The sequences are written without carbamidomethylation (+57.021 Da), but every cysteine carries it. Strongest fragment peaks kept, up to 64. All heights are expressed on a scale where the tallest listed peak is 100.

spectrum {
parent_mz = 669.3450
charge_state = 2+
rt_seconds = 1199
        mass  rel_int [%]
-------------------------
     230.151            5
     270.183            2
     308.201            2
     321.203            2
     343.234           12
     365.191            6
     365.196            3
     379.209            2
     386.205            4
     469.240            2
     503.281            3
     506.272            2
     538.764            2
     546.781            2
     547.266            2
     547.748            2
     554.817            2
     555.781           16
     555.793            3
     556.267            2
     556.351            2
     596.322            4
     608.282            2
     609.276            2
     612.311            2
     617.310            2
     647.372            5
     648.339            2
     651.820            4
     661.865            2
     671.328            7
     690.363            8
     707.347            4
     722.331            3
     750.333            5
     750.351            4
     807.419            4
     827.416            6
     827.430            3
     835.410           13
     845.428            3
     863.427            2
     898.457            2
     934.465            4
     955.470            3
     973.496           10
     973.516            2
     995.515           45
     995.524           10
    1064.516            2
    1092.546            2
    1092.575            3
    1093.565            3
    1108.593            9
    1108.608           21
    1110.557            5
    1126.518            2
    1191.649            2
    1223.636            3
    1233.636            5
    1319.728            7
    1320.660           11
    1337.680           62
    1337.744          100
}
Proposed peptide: NLHQDNLVEQK (prob. 99%)
Modified residues: none | Cleavages seen: 8 of 10 | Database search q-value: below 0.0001 | Stretches of unproven order: E9-K11
Fragment matches: 1337.680 -> precursor, 555.781 -> y9^2, 835.410 -> b7, 973.496 -> y8, 365.191 -> b3, 1110.557 -> y9, 386.205 -> y3-18, 934.465 -> b8, 1223.636 -> y10, 722.331 -> b6, 845.428 -> y7, 503.281 -> y4, 955.470 -> y8-18, 827.430 -> y7-18, 546.781 -> y9-18^2, 547.266 -> y9-17^2, 612.311 -> y10^2, 1092.546 -> y9-18, 608.282 -> b5

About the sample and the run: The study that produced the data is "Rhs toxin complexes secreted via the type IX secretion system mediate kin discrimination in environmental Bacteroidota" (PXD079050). The sample was obtained from Chryseobacterium nematophagum. Recorded for this sample: material: culture supernatant (secreted proteins); genotype: wild type; time: overnight culture; extract: TCA precipitation. The peptides result from digestion with trypsin. The instrument used was timsTOF HT.